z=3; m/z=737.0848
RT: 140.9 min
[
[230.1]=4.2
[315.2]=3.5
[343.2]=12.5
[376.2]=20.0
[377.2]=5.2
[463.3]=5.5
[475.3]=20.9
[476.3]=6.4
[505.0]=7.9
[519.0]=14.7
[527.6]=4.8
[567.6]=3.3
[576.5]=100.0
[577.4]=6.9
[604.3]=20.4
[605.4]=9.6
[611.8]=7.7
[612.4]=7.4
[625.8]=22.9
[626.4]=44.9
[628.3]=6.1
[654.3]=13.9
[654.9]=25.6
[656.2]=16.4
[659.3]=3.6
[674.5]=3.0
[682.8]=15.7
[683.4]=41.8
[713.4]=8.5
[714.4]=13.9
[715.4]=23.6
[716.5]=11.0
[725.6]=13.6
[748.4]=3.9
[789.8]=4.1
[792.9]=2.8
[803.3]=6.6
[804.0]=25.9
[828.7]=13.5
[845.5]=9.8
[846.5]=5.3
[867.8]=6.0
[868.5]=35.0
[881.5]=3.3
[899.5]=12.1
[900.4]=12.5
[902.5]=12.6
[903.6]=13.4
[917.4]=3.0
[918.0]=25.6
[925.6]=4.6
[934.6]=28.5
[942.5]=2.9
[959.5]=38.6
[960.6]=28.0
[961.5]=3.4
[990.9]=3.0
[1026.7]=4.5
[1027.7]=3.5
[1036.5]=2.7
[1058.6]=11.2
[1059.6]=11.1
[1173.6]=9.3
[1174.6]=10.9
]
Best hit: (+229.16)-IPSVSWHDVGGLQEVK(+229.16)
Reliability: 0.99
Elemental formula: C95[13C]8H163N23[15N]2O28
Calculated monoisotopic mass: 2208.2308 Da
Precursor mass error: +0.8 ppm
Intensity explained: 59%
Cleavages seen: 12 of 15
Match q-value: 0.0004
Organism: Homo sapiens
Observed mass: 2208.233 Da
Residues the ladder does not order: P2-V4, L12-Q13
Identified fragments: 315.2 a1, 343.2 b1, 376.2 y1, 377.2 y1 isotope, 475.3 y2, 476.3 y2 isotope, 519.0 b7²⁺, 576.5 b8²⁺, 604.3 y3, 605.4 y3 isotope, 625.8 b9²⁺, 626.4 b4, 654.3 b10²⁺, 682.8 b11²⁺, 713.4 b5, 714.4 y4-H2O, 715.4 y4-NH3, 716.5 y4-NH3 isotope, 792.9 y12²⁺, 803.3 b13²⁺, 845.5 y5, 846.5 y5 isotope, 867.8 b14²⁺, 881.5 b6-H2O, 899.5 b6, 902.5 y6, 917.4 b15²⁺, 942.5 y7-NH3, 959.5 y7, 960.6 y7 isotope, 1036.5 b7, 1058.6 y8, 1173.6 y9

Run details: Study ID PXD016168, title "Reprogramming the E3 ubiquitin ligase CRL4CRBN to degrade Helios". The specimen is from Homo sapiens. Sample details: run type: fraction series; strain: Jurkat; material: cells; health: T-cell acute lymphoblastic leukemia cell line; time: 4 hours; tmt channels: vehicle (DMSO) x3, ALV1 1 µM, ALV2 1 µM; fraction: 2. Proteins were cut into peptides with trypsin. Mass spectrometer: Orbitrap Fusion Lumos. Fragmentation method: CID. Fragment tolerance: 0.5 m/z.